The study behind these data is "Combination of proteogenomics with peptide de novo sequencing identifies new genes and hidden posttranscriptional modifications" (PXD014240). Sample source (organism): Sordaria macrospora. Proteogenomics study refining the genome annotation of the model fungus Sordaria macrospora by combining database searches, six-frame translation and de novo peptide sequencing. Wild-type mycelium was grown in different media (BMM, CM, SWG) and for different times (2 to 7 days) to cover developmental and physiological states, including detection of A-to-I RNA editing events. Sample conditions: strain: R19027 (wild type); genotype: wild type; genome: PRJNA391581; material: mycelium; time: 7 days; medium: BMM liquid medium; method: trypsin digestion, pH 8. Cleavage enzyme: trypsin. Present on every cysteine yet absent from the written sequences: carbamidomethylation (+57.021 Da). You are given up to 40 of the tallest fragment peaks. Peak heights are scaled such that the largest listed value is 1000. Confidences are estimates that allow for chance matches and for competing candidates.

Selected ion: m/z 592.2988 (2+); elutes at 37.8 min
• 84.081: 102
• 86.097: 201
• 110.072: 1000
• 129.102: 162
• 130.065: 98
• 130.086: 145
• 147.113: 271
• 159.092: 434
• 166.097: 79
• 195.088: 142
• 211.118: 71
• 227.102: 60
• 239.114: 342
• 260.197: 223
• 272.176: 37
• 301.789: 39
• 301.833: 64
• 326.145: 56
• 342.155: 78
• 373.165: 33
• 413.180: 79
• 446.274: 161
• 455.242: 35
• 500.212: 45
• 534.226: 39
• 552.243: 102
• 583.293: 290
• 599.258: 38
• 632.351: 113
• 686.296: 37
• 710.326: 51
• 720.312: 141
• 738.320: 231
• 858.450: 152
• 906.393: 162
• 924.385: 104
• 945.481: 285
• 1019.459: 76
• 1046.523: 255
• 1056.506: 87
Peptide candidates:
1. HTSPEWWLK (0.99)
Modifications: none
Molecular formula: C57H78N14O14
Backbone bonds with an ion: 7 of 8
Protein match: Fungal lipase-type domain-containing protein (SMACR_03086, A0A8S8ZEI7)
Location: 240-248
Neutral mass: 1182.583 Da
Residues the ladder does not order: P4-E5
Fragment assignments:
| m/z | ion |
|---|---|
| 147.113 | y1 |
| 260.197 | y2 |
| 446.274 | y3 |
| 632.351 | y4 |
| 858.450 | y6 |
| 945.481 | y7 |
| 1046.523 | y8 |
| 239.114 | b2 |
| 326.145 | b3 |
| 552.243 | b5 |
| 738.320 | b6 |
| 129.102 | y1-H2O |
| 130.086 | y1-NH3 |
| 534.226 | b5-H2O |
| 720.312 | b6-H2O |
| 906.393 | b7-H2O |
| 211.118 | a2 |
| 710.326 | a6 |
| 583.293 | prec-H2O++ |
| 227.102 | PE internal |
| 373.165 | WW internal |
| 413.180 | PEW internal |
| 500.212 | SPEW internal |
| 599.258 | PEWW internal |
| 84.081 | immonium K-NH3 |
| 86.097 | immonium L/I |
| 110.072 | immonium H |
| 159.092 | immonium W |